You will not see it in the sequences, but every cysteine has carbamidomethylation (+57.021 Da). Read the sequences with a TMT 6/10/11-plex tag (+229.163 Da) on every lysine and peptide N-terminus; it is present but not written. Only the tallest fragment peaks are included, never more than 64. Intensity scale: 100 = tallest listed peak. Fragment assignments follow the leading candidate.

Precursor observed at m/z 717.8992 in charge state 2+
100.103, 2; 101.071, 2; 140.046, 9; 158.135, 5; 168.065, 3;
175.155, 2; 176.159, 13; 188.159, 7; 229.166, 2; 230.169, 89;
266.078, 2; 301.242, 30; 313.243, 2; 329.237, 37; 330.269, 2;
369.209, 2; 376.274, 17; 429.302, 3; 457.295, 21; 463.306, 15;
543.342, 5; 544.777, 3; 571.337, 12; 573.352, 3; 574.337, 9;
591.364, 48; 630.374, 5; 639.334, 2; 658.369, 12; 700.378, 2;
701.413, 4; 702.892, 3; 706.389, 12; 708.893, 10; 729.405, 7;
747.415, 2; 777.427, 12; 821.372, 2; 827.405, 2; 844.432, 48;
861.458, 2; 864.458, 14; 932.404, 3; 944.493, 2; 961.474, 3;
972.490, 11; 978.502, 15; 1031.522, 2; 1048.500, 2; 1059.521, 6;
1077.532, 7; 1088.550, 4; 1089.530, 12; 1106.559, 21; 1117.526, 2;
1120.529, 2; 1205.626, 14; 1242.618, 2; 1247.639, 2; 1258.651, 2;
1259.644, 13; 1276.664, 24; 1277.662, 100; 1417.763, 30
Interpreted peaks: 101.071 imm(Q), 230.169 whole tag, 301.242 a1, 329.237 b1, 376.274 y1, 429.302 a2, 457.295 b2, 463.306 y2, 543.342 a3, 544.777 y8-H2O 2+, 571.337 b3, 573.352 y3-H2O, 574.337 y3-NH3, 591.364 y3, 630.374 a4, 658.369 b4, 701.413 a5, 706.389 y4, 708.893 prec-H2O 2+, 729.405 b5, 777.427 y5, 827.405 b6-NH3, 844.432 b6, 864.458 y6, 944.493 a7, 961.474 y7-NH3, 972.490 b7, 978.502 y7, 1031.522 a8, 1059.521 b8, 1088.550 y8-H2O, 1089.530 y8-NH3, 1106.559 y8
Assignment: VQNSADQSK
Confidence: very strong, 99%
Chemical formula: C54[13C]8H105N15[15N]2O21 | Precursor mass error: -2.9 ppm | Intensity explained: 65% | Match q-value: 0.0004 | Protein: Uncharacterized protein (NEMVEDRAFT_v1g212997, A7SIY7) | Position in protein: 159-167 | Organism: Nematostella vectensis | Measured neutral mass: 1433.784 Da

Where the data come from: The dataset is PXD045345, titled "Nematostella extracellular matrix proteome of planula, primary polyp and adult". Sampled organism(s): Nematostella vectensis. Sample details: material: decellularized mesoglea (extracellular matrix). Digested with trypsin. MS used: Q Exactive.